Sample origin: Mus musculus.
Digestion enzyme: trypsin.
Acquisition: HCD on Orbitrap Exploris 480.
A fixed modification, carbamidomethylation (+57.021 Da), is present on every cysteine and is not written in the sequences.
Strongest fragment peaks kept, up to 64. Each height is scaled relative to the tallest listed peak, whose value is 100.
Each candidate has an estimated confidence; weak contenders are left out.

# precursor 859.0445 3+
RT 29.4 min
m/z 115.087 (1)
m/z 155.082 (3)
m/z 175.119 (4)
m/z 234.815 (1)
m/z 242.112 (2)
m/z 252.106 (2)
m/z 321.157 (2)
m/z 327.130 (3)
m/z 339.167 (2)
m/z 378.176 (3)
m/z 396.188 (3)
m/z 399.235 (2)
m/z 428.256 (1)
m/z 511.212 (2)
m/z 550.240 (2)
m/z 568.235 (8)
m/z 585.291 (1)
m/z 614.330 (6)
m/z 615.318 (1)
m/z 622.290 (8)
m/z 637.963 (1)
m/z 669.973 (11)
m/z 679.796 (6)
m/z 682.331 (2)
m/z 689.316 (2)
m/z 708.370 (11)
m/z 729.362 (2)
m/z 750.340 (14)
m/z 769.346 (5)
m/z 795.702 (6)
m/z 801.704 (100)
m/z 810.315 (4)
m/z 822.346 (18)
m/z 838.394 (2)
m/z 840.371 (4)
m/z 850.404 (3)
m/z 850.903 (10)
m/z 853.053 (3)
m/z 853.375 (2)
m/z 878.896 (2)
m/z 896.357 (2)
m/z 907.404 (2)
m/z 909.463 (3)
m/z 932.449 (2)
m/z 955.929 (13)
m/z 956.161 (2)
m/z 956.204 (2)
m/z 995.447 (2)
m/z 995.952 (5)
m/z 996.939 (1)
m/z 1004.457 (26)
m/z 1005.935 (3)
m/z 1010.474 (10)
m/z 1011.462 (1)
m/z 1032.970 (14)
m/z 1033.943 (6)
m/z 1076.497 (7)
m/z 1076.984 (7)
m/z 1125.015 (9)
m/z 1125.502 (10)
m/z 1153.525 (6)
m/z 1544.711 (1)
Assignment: GDPGPSGPPGIP(+15.99)GDDGERGDDGEVGPR 0.40 or anything else 0.60
Matched peaks:
mz,ion
175.119,y1
242.112,a3
327.130,b4
339.167,int. PGPS
396.188,int. PGPSG
428.256,y4
511.212,b6
568.235,b7
614.330,y6
622.290,y12 2+
679.796,y13 2+
729.362,y7
769.346,y24 3+
801.704,y25 3+
822.346,y16 2+
853.053,p-H2O 3+
853.375,p-NH3 3+
878.896,y17 2+
907.404,y18 2+
932.449,b11
955.929,y19 2+
995.447,y20-H2O 2+
995.952,y20-NH3 2+
1004.457,y20 2+
1032.970,y21 2+
1076.497,y22 2+
1125.015,y23 2+
1153.525,y24 2+